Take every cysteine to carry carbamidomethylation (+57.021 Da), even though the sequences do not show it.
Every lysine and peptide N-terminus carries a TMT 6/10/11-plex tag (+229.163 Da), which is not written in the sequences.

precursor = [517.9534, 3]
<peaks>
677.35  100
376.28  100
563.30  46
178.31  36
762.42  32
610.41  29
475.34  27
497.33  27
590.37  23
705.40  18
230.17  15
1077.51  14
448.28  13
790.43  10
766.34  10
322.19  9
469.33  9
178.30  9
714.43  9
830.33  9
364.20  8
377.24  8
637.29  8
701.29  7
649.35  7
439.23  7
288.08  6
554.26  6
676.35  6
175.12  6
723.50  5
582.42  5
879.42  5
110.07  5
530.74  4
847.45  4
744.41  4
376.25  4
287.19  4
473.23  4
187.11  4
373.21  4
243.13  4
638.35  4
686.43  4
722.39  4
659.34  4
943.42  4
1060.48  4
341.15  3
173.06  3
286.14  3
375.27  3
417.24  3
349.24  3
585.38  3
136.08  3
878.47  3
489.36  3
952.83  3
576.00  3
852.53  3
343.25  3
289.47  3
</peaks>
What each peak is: y1 (376.28); y2 (475.34); y3 (590.37); y4 (705.40); y5 (762.42); b1 (377.24); b2 (448.28); b3 (563.30); b4 (677.35); b5 (790.43); b6 (847.45); b8 (1077.51); y5-H2O (744.41); b4-H2O (659.34); b8-NH3 (1060.48); a1 (349.24); a4 (649.35); internal GD (173.06); internal LGD (286.14); internal GDD (288.08); intact tag (230.17)
Top hit: FADNLGDDVK
P(correct): 99%
PTMs: only the fixed ones | Formula: C63[13C]8H112N14[15N]2O22 | Calculated monoisotopic mass: 1550.8346 Da

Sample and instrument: Source organism: Arabidopsis thaliana. Conditions of this sample: strain: Col-4; material: seedlings; genotype: wild type; medium: half-strength Murashige and Skoog, 1% sucrose, agar; fraction: 5. Proteolysis: trypsin. Mass spectrometer: Orbitrap Fusion Lumos. Fragmentation method: HCD.